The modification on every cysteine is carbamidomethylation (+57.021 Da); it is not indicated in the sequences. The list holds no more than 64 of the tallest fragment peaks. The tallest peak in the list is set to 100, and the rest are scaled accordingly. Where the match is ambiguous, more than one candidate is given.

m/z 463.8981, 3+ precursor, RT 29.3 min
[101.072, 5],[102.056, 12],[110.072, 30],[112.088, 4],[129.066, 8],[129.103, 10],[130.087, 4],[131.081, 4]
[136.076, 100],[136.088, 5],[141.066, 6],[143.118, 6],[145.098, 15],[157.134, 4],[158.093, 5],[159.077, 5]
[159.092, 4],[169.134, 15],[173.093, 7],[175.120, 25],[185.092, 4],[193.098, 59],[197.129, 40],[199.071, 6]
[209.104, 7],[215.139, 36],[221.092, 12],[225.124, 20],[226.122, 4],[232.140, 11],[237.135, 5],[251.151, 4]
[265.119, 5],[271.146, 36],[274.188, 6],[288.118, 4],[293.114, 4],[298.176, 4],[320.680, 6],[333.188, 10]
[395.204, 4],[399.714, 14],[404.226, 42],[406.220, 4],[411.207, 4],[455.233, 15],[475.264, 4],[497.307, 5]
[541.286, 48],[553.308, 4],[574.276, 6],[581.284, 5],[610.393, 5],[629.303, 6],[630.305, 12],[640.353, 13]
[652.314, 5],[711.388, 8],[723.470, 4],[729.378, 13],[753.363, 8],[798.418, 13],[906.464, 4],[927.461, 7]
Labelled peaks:
175.120  y1
232.140  y2
333.188  y3
404.226  y4
541.286  y5
271.146  y5²⁺
640.353  y6
320.680  y6²⁺
711.388  y7
798.418  y8
399.714  y8²⁺
927.461  y9
574.276  y11²⁺
158.093  y1-NH3
455.233  y9-H2O²⁺
225.124  b2-H2O
102.056  a1
215.139  a2
131.081  internal SA-CO
141.066  internal SA-H2O
145.098  internal AT-CO
159.077  internal SA
173.093  internal AT
193.098  internal GY-CO
209.104  internal HA
221.092  internal GY
237.135  internal VH
265.119  internal YE-CO
288.118  internal ESA
293.114  internal YE
395.204  internal SAVH
110.072  imm H
112.088  imm R-NH3
136.076  imm Y
Shortlist:
1. ELGYESAVHATGR (confidence 99%)
Modifications: none | Calculated monoisotopic mass: 1388.6684 Da | Precursor mass error: +2.9 ppm | Order not fixed by the main ion series: E1-L2, G3-Y4

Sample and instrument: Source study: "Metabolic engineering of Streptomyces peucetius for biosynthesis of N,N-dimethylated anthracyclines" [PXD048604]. The origin of the sample is Streptomyces peucetius subsp. caesius. Protease used: trypsin. Instrument and fragmentation method: Q Exactive HF, HCD.